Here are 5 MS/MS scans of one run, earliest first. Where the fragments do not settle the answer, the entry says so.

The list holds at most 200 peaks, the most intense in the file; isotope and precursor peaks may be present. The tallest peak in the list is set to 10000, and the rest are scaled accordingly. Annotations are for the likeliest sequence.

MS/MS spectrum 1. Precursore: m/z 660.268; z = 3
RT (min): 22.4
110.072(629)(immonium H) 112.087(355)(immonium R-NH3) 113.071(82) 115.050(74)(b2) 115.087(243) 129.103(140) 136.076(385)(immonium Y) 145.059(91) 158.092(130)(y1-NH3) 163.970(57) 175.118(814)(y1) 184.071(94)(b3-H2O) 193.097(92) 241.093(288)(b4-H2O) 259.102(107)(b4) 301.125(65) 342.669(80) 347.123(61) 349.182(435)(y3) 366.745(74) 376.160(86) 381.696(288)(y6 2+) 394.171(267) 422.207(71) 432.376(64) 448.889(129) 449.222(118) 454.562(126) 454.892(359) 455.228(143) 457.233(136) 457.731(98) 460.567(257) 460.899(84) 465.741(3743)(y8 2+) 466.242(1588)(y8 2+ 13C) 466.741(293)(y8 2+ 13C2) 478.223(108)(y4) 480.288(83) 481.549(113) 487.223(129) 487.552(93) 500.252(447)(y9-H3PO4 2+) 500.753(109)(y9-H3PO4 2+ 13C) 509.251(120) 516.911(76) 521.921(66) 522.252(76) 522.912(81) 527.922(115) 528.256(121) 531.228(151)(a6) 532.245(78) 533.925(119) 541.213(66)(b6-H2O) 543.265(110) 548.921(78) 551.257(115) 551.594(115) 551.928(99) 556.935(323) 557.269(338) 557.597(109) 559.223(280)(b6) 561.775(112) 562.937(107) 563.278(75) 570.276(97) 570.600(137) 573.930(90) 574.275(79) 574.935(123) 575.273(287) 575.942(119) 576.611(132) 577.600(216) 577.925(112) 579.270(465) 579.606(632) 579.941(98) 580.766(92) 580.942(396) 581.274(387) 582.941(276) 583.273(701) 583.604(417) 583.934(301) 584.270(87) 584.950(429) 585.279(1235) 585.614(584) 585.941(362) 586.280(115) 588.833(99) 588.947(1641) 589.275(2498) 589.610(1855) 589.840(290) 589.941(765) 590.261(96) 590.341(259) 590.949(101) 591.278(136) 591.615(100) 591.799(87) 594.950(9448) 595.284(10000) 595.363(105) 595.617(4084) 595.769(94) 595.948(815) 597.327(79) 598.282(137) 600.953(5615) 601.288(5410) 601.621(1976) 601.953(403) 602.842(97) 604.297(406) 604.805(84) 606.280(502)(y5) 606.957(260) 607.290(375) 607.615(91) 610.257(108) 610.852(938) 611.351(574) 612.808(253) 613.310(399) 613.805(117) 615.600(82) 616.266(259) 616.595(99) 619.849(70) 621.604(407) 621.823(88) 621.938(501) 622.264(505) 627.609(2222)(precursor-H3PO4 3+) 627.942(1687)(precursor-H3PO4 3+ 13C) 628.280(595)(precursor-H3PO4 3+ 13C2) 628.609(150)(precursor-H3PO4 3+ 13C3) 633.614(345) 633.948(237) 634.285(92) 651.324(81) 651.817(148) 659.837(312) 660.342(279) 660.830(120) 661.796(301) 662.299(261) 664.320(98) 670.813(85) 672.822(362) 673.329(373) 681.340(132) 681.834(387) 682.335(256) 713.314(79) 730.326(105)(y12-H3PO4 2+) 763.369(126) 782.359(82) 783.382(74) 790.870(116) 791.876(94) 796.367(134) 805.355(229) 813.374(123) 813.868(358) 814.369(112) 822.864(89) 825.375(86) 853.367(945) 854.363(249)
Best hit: GGSGYHS(+79.97)RS(+79.97)PARQESSR
Estimated probability: 0.95

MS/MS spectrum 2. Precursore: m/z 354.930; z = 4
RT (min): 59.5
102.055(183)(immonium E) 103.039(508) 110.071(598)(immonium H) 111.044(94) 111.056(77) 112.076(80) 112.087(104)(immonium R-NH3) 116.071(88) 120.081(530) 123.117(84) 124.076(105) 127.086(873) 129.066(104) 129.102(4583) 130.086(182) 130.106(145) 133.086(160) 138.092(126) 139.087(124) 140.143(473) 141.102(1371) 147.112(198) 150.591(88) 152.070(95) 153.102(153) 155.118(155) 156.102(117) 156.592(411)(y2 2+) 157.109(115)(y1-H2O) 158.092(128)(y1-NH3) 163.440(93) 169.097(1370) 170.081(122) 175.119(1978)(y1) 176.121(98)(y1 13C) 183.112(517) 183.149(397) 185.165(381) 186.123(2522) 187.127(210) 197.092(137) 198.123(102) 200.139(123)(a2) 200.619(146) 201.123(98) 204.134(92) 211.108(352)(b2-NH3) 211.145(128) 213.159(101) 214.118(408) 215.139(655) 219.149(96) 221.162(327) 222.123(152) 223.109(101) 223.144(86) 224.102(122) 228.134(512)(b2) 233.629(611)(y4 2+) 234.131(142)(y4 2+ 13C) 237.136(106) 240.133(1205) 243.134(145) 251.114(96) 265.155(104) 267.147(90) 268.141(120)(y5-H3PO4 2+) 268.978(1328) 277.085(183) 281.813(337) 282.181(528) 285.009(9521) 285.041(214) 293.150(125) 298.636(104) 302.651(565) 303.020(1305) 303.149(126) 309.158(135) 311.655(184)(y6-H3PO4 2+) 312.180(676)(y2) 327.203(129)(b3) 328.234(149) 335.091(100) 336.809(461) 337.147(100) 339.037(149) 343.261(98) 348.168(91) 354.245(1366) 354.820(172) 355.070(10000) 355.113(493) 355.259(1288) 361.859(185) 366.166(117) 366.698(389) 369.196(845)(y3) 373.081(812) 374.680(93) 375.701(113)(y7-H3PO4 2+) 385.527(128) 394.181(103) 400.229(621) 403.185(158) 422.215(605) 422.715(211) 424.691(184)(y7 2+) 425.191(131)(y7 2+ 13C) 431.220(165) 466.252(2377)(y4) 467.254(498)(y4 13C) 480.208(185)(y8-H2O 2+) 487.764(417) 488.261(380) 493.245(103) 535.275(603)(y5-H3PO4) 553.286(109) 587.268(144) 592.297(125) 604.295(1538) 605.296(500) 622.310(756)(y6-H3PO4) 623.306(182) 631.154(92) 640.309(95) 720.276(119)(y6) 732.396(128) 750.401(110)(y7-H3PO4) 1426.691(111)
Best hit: LNVLEKSS(+79.97)PGHR
Estimated probability: 0.90
Could also be: LNVLEKS(+79.97)SPGHR (0.10)
The site of the modification is ambiguous.

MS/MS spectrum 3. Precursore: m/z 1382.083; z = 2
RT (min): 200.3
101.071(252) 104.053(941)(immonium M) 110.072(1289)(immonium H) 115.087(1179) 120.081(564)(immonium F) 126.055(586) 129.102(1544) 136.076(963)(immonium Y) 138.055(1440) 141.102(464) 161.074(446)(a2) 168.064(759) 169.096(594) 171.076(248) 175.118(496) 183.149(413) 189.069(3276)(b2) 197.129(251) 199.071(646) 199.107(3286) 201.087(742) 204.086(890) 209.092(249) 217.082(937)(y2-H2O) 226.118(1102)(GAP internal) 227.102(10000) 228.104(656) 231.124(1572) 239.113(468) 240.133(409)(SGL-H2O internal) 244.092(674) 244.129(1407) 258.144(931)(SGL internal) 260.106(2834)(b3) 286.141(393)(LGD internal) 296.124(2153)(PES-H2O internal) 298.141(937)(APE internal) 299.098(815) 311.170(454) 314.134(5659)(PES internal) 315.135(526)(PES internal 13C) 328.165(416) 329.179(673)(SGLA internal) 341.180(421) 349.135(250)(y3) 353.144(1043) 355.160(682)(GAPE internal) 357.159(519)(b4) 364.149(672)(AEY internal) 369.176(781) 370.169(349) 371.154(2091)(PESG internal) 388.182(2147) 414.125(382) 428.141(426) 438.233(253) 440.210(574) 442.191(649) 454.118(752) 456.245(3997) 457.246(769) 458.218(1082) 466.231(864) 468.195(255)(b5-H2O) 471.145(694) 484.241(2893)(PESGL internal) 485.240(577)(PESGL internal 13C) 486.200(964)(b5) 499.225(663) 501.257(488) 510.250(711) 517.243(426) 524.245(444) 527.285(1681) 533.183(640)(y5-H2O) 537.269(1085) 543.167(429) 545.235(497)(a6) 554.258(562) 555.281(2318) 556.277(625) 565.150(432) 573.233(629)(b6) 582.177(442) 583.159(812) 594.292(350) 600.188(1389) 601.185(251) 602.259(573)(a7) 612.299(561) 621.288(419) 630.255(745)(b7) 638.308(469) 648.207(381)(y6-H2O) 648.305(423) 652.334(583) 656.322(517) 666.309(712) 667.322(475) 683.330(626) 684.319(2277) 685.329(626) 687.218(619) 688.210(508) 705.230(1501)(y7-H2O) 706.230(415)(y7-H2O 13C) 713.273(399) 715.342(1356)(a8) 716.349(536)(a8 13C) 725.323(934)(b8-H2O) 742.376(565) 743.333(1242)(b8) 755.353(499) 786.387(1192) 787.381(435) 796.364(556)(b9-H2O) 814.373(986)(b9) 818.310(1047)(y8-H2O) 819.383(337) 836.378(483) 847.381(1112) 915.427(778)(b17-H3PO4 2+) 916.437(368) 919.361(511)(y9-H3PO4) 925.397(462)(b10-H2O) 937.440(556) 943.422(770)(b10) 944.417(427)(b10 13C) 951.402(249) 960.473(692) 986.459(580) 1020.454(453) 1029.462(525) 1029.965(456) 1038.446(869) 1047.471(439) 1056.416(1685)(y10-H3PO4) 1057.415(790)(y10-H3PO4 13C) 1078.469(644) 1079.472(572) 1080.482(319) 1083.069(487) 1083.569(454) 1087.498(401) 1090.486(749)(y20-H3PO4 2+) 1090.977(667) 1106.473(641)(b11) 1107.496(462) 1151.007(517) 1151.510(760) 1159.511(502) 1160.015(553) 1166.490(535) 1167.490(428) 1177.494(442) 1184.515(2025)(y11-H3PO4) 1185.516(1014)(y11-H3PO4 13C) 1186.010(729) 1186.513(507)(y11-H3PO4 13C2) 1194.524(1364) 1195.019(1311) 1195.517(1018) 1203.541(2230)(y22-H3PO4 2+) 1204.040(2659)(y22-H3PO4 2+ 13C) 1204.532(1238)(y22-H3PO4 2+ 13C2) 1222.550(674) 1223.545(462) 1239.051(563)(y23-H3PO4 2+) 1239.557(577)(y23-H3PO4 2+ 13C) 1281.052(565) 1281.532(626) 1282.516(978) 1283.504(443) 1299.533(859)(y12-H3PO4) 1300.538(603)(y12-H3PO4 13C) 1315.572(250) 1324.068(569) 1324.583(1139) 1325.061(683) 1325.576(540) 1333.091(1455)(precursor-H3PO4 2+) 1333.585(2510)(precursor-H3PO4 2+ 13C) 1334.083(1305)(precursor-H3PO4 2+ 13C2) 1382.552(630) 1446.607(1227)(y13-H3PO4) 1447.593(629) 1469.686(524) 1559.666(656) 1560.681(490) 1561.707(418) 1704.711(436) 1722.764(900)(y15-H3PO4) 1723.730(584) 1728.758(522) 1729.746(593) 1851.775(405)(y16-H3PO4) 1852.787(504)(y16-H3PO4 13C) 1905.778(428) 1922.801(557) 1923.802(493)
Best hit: MGAPESGLAEYLFDKHT(+79.97)LGDSDNES
Estimated probability: 0.60
Could also be: MGAPESGLAEYLFDKHTLGDS(+79.97)DNES (0.35)
The site of the modification is ambiguous.

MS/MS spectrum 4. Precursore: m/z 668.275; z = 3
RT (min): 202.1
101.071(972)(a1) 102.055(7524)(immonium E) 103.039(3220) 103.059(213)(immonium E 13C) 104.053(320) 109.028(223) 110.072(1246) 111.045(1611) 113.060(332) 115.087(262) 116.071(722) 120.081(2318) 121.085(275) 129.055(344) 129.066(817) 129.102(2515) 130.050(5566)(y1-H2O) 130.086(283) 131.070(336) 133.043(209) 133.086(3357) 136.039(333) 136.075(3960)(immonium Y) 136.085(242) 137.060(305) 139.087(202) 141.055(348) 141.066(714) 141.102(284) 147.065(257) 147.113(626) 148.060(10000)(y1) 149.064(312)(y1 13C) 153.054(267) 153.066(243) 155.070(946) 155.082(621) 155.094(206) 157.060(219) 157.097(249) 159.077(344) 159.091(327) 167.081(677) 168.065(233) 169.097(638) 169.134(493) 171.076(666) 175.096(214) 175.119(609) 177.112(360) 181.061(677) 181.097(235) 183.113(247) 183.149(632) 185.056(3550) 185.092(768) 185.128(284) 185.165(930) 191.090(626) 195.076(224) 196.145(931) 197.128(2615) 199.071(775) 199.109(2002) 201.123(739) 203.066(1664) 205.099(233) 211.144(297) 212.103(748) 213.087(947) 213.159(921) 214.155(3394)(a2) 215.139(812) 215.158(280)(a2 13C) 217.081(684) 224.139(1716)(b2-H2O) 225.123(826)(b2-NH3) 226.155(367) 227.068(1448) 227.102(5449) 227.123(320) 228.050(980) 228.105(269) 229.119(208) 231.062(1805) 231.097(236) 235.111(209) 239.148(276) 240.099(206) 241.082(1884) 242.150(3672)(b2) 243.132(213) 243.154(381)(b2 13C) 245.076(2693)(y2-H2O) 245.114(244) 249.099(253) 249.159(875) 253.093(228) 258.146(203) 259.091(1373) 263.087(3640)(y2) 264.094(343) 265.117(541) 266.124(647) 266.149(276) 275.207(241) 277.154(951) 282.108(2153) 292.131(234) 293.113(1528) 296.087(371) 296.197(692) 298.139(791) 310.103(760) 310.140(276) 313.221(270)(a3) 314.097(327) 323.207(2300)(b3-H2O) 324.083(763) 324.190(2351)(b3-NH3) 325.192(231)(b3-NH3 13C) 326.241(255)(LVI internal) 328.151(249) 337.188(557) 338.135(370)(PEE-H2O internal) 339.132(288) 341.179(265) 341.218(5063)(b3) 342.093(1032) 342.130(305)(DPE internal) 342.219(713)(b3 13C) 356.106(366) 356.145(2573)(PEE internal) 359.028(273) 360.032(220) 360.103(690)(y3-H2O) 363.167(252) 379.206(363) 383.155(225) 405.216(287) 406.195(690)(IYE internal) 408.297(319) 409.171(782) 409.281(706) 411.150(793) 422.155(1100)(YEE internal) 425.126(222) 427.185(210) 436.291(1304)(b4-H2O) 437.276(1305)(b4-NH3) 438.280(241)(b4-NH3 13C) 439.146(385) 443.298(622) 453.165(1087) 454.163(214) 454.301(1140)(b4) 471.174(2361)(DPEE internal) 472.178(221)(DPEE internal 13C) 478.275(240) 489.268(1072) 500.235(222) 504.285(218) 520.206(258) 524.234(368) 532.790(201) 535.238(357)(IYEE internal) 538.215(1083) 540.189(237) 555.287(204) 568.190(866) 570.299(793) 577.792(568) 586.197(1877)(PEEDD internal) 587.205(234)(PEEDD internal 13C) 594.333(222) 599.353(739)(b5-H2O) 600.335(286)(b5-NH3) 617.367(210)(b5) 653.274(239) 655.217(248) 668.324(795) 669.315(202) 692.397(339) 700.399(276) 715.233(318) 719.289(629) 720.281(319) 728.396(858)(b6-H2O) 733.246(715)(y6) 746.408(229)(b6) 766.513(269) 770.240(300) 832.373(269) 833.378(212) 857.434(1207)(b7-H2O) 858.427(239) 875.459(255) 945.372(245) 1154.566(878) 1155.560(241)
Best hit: QLVIYEEIS(+79.97)DPEEDDE
Estimated probability: 0.90

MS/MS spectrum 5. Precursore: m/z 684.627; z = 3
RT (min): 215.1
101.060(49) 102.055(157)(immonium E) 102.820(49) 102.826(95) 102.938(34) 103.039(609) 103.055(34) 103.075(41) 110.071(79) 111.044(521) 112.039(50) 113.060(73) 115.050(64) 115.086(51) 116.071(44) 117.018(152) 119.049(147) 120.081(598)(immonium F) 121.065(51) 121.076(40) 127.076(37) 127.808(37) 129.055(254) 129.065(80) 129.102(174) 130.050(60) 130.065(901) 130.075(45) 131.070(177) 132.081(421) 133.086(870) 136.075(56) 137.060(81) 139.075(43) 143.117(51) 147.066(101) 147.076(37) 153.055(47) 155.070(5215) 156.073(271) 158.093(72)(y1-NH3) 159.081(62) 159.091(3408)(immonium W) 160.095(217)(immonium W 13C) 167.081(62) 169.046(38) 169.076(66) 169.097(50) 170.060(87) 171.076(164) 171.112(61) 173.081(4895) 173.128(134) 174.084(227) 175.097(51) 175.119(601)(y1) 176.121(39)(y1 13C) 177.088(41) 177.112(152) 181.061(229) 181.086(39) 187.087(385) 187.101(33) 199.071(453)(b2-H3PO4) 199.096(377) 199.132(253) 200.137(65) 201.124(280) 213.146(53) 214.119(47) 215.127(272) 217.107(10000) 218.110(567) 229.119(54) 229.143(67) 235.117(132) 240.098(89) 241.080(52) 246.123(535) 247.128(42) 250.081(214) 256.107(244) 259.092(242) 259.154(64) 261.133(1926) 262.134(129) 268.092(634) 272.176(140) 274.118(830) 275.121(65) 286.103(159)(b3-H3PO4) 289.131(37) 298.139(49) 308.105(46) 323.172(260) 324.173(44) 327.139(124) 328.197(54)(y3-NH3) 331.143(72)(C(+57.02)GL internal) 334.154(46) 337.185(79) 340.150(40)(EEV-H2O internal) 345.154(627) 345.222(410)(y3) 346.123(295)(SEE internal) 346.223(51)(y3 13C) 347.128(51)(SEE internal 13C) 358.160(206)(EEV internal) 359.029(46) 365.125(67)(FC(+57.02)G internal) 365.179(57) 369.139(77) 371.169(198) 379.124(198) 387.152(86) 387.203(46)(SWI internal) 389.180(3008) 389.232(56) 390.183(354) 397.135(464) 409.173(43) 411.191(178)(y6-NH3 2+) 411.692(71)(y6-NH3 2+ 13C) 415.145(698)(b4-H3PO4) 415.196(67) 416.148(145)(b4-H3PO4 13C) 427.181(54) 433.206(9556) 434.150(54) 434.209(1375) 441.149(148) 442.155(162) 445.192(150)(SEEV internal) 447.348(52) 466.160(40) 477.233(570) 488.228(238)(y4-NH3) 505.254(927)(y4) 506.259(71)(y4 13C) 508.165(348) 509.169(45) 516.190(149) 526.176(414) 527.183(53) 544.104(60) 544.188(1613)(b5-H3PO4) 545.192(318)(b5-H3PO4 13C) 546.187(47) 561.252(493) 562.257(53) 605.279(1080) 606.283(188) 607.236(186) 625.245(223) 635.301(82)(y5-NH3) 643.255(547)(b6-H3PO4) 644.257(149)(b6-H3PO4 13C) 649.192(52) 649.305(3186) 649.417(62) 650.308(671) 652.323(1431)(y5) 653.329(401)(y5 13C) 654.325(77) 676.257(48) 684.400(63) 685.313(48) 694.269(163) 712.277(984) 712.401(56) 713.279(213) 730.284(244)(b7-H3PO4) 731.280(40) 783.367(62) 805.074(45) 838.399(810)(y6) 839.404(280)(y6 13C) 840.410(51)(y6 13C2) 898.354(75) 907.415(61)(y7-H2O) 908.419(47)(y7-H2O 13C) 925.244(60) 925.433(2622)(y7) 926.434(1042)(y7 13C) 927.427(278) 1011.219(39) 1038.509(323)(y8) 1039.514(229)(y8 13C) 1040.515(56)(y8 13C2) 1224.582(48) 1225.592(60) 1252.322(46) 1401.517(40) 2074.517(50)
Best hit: (+42.01)-S(+79.97)SSEEVSWISWFC(+57.02)GLR
Estimated probability: 0.55
Could also be: (+42.01)-SS(+79.97)SEEVSWISWFC(+57.02)GLR (0.25); (+42.01)-SSS(+79.97)EEVSWISWFC(+57.02)GLR (0.15)
The site of the modification is ambiguous.

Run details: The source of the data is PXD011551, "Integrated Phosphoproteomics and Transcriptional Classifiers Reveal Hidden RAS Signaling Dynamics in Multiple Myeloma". The sample originates from Homo sapiens. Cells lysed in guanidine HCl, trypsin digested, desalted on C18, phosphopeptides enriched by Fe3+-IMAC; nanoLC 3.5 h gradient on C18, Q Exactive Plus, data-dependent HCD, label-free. The sample: health: multiple myeloma; strain: AMO-1; extract: phosphopeptide enrichment (Fe3+-IMAC). Proteins were digested with trypsin. Fragment spectra were generated by HCD and measured on Q Exactive Plus.